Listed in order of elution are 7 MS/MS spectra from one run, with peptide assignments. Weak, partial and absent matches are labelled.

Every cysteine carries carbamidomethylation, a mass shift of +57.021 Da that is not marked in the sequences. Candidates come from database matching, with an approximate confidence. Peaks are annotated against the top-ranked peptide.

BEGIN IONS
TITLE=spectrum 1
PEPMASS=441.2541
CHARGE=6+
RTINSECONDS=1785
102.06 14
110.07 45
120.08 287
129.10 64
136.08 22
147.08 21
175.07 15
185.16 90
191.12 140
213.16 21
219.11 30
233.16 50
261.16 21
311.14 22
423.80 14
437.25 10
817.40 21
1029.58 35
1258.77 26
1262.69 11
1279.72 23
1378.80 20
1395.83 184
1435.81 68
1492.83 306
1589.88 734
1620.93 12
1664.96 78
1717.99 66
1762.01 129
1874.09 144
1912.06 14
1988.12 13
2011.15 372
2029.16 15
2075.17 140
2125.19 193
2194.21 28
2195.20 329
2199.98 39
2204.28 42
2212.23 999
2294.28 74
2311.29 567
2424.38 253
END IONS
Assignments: 1395.83 y12+ | 1620.93 y14+ +PQ | 1717.99 y15+ +P | 1874.09 y16+ +R | 2011.15 y17+ +H | 2125.19 y18+ +N | 2212.23 y19+ +S | 2311.29 y20+ +V | 2424.38 y21+ +L | 219.11 b2+ +AF | 1378.80 y12-NH3+ | 2194.21 y19-H2O+ | 2195.20 y19-NH3+ | 2294.28 y20-NH3+ | 191.12 a2+ | 185.16 internal-LV-CO | 213.16 internal-LV | 233.16 internal-FL-CO | 261.16 internal-FL | 110.07 Imm-H | 120.08 Imm-F
Plausible peptides: {"AFLVSNHRPPQPLKGRKVRASFH": "90%"}

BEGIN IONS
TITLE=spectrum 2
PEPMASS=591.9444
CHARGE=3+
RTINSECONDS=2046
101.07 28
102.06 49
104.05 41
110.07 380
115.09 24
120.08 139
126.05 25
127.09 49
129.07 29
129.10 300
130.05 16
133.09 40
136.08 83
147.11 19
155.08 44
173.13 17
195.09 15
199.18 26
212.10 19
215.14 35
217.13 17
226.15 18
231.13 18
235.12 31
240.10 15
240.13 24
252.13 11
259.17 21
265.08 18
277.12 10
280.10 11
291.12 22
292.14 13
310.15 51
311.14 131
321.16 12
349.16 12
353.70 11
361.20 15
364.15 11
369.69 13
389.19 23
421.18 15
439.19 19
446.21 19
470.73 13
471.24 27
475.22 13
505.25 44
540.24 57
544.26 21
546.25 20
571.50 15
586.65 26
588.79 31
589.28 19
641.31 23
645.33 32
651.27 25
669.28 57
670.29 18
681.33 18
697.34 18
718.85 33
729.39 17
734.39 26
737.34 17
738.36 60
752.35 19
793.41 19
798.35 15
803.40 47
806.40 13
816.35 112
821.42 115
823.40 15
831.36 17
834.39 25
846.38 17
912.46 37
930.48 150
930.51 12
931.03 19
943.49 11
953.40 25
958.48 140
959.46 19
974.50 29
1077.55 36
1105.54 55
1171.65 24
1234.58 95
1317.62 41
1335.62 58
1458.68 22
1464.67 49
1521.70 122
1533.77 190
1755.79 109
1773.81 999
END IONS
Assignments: 310.15 y3+ +GPH | 439.19 y4+ +E | 540.24 y5+ +T | 669.28 y6+ +E | 816.35 y7+ +F | 953.40 y8+ +H | 1458.68 y12+ | 734.39 b6+ | 821.42 b7+ +S | 958.48 b8+ +H | 1105.54 b9+ +F | 1234.58 b10+ +E | 1335.62 b11+ +T | 1464.67 b12+ +E | 1521.70 b13+ +G | 235.12 y2-H2O+ | 421.18 y4-H2O+ | 651.27 y6-H2O+ | 798.35 y7-H2O+ | 803.40 b7-H2O+ | 470.73 b8-H2O++ | 471.24 b8-NH3++ | 544.26 b9-H2O++ | 1317.62 b11-H2O+ | 752.35 b13-H2O++ | 173.13 a2+ | 930.48 a8+ | 1077.55 a9+ | 1773.81 precursor+ | 102.06 Imm-E | 110.07 Imm-H | 120.08 Imm-F | 136.08 Imm-Y
Plausible peptides: {"LSDRYVSHFETEGPH": "99%"}

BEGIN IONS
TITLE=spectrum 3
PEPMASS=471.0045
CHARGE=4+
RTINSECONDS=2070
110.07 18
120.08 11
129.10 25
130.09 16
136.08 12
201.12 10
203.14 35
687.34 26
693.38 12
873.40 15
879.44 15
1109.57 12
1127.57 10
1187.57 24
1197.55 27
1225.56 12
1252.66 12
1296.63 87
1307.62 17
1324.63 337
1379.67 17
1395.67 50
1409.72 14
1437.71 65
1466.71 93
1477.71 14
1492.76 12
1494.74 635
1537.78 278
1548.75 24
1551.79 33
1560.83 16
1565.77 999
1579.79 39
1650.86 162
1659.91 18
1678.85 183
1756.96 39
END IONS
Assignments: 203.14 y2+ +LA | 687.34 b6+ | 873.40 b8+ +GE | 1187.57 b11+ +SRA | 1324.63 b12+ +H | 1437.71 b13+ +L | 1494.74 b14+ +G | 1565.77 b15+ +A | 1678.85 b16+ +L | 1477.71 b14-NH3+ | 1548.75 b15-NH3+ | 1296.63 a12+ | 1409.72 a13+ | 1537.78 a15+ | 1650.86 a16+ | 110.07 Imm-H
Plausible peptides: {"VSQRTDGESRAHLGALLA": "90%"}

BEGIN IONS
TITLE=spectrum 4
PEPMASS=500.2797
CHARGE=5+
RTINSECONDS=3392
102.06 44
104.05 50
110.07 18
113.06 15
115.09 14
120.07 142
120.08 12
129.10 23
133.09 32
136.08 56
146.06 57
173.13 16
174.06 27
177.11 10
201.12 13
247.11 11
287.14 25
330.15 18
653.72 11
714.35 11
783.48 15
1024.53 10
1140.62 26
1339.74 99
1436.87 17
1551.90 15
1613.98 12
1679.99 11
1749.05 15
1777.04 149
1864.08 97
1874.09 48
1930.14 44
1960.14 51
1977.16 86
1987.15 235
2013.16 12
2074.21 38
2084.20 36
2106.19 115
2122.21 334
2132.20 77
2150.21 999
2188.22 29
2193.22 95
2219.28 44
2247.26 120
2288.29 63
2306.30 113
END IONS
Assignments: 120.07 y1+ +T | 174.06 b1+ +(+42.01)-M | 287.14 b2+ +L | 714.35 b6+ | 1339.74 b11+ | 1930.14 b16+ | 1987.15 b17+ +G | 2150.21 b18+ +Y | 2247.26 b19+ +P | 102.06 y1-H2O+ | 330.15 y3-H2O+ | 1140.62 y10-H2O+ | 2106.19 y18-H2O+ | 2193.22 y19-H2O+ | 2306.30 y20-H2O+ | 2132.20 b18-H2O+ | 146.06 a1+ | 2122.21 a18+ | 2219.28 a19+ | 173.13 internal-LS-CO | 201.12 internal-LS | 104.05 Imm-M | 110.07 Imm-H | 136.08 Imm-Y
Plausible peptides: {"(+42.01)-MLSPKDILRKDLKLVHGYPMT": "90%"}

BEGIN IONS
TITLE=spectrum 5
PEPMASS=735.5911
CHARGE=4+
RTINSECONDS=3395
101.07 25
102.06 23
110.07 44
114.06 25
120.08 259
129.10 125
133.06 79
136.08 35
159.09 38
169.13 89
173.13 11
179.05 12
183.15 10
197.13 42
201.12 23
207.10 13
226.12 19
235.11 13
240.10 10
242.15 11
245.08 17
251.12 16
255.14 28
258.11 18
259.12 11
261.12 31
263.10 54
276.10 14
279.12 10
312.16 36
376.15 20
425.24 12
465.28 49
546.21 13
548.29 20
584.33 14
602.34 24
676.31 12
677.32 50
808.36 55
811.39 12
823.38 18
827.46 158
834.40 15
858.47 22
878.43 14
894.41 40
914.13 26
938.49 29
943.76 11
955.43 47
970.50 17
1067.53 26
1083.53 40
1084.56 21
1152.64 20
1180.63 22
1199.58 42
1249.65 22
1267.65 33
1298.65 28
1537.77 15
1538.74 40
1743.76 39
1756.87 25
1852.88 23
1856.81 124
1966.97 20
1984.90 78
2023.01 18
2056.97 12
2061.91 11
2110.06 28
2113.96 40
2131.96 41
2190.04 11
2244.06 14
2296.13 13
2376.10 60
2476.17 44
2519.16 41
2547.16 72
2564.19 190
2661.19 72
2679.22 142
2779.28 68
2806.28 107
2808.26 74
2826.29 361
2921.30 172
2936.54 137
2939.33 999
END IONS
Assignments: 133.06 y1+ +N | 548.29 y5+ | 677.32 y6+ +E | 808.36 y7+ +M | 955.43 y8+ +F | 1083.53 y9+ +K | 2061.91 y17+ | 2190.04 y18+ +K | 2376.10 y19+ +W | 2564.19 y21+ +ST | 2679.22 y22+ +D | 2826.29 y23+ +F | 114.06 b1+ +(+42.01)-A | 261.12 b2+ +F | 376.15 b3+ +D | 1856.81 b15+ | 1984.90 b16+ +K | 2131.96 b17+ +F | 2547.16 y21-NH3+ | 2661.19 y22-H2O+ | 2808.26 y23-H2O+ | 546.21 b5-H2O+ | 2113.96 b17-H2O+ | 2939.33 precursor+ | 102.06 Imm-E | 120.08 Imm-F | 136.08 Imm-Y | 159.09 Imm-W
Plausible peptides: {"(+42.01)-AFDSTWKVDRSENYDKFMEKMGVN": "99%"}

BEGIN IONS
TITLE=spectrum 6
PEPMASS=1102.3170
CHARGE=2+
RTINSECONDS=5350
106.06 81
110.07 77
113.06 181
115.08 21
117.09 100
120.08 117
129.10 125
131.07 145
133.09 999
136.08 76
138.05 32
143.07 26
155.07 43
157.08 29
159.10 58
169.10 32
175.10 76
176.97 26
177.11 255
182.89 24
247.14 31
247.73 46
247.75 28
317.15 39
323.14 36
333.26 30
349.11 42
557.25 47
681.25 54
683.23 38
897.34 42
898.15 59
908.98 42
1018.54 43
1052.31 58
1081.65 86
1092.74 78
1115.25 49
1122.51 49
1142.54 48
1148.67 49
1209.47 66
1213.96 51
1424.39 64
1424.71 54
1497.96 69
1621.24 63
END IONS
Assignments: none made
Plausible peptides: no reliable match

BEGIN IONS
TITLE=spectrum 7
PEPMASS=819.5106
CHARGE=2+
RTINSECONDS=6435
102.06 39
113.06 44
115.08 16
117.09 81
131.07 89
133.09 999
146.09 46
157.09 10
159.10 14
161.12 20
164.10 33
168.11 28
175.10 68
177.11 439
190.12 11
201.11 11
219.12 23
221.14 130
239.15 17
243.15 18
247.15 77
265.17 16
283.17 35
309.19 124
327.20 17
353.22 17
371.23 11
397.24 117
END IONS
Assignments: none made
Plausible peptides: no peptide assigned

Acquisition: The sample material stems from Homo sapiens. The sample: material: jejunum biopsy tissue; extract: peptides, guanidine HCl homogenate, acetonitrile precipitation, HLB solid phase extraction, reduced and alkylated. Enzyme field: none; sample not digested. Acquisition was done on Q Exactive.